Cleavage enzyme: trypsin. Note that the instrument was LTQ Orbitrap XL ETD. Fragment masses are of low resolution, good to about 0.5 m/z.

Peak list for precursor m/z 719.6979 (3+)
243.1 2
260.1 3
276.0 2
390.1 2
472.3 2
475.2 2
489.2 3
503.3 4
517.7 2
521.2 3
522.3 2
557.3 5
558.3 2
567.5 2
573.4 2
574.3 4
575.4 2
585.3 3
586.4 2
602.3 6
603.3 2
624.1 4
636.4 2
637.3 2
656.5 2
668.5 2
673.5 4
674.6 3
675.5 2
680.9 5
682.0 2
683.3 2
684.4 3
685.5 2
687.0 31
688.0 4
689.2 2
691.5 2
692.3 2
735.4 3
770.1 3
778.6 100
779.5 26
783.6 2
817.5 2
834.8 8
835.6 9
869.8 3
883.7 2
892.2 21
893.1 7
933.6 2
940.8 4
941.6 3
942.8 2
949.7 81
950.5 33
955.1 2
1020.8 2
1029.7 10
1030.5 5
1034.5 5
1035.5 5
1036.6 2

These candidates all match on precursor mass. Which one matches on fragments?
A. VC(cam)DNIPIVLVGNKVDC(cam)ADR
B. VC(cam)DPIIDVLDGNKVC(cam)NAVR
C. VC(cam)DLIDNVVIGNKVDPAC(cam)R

Best fit: A

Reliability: near certain, 99%
Peak annotations: b(2) = 260.1; b(4) = 489.2; y(4)-H2O = 503.3; y(4) = 521.2; y(10)++ = 567.5; b(5)-NH3 = 585.3; b(5) = 602.3; b(5) 13C = 603.3; y(5) = 636.4; y(12)++ = 673.5; y(18)+++ = 687.0; y(6) = 735.4; y(14)++ = 778.6; y(16)++ = 892.2; y(17)++ = 949.7; y(18)++ = 1029.7; y(9) = 1034.5